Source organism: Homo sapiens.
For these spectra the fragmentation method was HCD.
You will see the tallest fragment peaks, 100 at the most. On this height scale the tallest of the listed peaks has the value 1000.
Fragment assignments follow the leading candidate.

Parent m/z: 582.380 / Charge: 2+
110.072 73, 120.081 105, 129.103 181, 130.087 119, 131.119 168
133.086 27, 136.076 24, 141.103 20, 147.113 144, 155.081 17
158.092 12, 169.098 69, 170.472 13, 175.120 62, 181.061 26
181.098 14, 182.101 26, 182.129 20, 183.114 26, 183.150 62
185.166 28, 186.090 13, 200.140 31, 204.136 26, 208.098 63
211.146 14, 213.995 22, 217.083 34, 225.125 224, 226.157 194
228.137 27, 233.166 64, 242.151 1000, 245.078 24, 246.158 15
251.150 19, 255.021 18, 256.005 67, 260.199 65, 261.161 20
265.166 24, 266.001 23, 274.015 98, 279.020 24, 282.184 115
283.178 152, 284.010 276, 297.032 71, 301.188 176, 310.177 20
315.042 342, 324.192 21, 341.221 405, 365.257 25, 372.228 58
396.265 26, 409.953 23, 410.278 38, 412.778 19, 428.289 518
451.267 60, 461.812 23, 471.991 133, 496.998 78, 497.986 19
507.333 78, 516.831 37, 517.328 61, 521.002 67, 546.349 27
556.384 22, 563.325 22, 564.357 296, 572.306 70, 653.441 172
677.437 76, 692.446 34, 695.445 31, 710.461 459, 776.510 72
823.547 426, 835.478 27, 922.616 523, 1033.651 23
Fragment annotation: 147.113 (y1 +K), 260.199 (y2 +L), 428.289 (y4 +PA), 556.384 (y5 +K), 653.441 (y6 +P), 710.461 (y7 +G), 823.547 (y8 +L), 922.616 (y9 +V), 461.812 (y9^2), 242.151 (b2 +IQ), 341.221 (b3 +V), 129.103 (y1-H2O), 130.087 (y1-NH3), 410.278 (y4-H2O), 1033.651 (y10-NH3), 517.328 (y10-NH3^2), 225.125 (b2-NH3), 324.192 (b3-NH3), 141.103 (internal PA-CO), 155.081 (internal GP), 169.098 (internal PA), 200.140 (internal QV-CO), 226.157 (internal PK), 228.137 (internal QV), 282.184 (internal PAL), 283.178 (internal GPK), 396.265 (internal LGPK), 507.333 (internal PKPAL)
Putative peptide: IQVLGPKPALK
Assignment confidence: 99%
Monoisotopic mass: 1162.7438 Da
Cleavages seen: 8 of 10
Protein: Macrophage-capping protein (CAPG, P40121)
Position in protein: 221-231
Taxon: Homo sapiens
Order not shown by the fragments: I1-Q2, P8-A9